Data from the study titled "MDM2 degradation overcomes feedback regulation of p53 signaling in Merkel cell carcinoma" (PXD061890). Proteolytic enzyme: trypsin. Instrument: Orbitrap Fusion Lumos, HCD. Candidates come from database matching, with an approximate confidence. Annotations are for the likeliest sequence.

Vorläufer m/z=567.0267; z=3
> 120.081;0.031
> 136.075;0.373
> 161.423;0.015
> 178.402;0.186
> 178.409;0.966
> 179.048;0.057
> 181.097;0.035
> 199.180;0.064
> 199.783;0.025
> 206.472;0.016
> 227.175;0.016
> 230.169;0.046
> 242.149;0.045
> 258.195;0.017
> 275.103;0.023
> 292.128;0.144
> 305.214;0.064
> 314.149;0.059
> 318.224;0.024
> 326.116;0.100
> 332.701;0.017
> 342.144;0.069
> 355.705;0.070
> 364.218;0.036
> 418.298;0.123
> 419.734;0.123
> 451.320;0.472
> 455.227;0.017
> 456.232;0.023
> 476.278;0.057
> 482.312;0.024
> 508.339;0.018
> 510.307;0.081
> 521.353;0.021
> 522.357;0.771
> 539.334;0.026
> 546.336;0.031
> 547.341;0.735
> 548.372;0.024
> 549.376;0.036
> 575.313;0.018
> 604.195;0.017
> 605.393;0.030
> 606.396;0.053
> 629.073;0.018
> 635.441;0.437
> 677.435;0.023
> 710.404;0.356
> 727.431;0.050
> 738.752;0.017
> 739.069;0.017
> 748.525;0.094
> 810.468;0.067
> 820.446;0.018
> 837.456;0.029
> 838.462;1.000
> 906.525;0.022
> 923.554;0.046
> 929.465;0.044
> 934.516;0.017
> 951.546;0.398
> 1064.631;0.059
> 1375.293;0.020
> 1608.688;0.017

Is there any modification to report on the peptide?
Modified: yes (a TMTpro tag on the N-terminus and a TMTpro tag on K9).

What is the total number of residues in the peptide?
9 residues in total.

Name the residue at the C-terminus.
K (lysine).

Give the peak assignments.
451.320  y1 +K[TMTpro]
522.357  y2 +A
635.441  y3 +L
318.224  y3++
748.525  y4 +L
418.298  b1 +[TMTpro]-L
547.341  b2 +E
710.404  b3 +Y
838.462  b4 +Q
951.546  b5 +L
1064.631  b6 +L
820.446  b4-H2O
934.516  b5-NH3
810.468  a4
923.554  a5
199.180  int(LL-CO)
227.175  int(LL)
242.149  int(QL)
292.128  int(YQ)
136.075  immonium Y
305.214  tag ion

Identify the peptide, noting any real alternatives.
1. [TMTpro]-LEYQLLLAK[TMTpro], high